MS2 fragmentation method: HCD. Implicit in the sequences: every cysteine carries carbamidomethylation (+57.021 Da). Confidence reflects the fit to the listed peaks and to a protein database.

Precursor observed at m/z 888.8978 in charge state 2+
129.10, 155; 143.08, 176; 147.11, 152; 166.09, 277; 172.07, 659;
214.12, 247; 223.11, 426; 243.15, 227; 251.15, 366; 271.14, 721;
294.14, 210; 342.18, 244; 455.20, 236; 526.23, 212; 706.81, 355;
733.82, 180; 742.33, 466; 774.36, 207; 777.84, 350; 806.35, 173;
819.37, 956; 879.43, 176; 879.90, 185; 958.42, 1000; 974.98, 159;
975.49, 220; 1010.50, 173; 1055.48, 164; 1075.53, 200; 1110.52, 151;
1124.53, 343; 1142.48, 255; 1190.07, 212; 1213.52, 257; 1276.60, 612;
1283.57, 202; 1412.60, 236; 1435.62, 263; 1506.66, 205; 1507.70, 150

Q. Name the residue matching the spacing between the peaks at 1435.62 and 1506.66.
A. Difference 71.04, in line with alanine (A) (residue mass 71.04).

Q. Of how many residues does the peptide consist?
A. Its length is 18 residues.

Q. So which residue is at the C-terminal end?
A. F = phenylalanine.

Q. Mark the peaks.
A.
* 166.09 = y1
* 223.11 = y2
* 294.14 = y3
* 819.37 = y8
* 1435.62 = y14
* 1506.66 = y15
* 172.07 = b2
* 271.14 = b3
* 342.18 = b4
* 958.42 = b10
* 1055.48 = b11
* 1283.57 = b13
* 1412.60 = b14
* 706.81 = b14++
* 742.33 = b15++
* 777.84 = b16++
* 806.35 = b17++
* 733.82 = b15-NH3++
* 243.15 = a3
* 143.08 = internal-AA
* 214.12 = internal-NV
* 455.20 = internal-PPME
* 526.23 = internal-PPMEA

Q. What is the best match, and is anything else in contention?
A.
1. GNVAGDSKNDPPMEAAGF [99%]

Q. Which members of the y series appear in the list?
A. y1, y2, y3, y8, y14 and y15.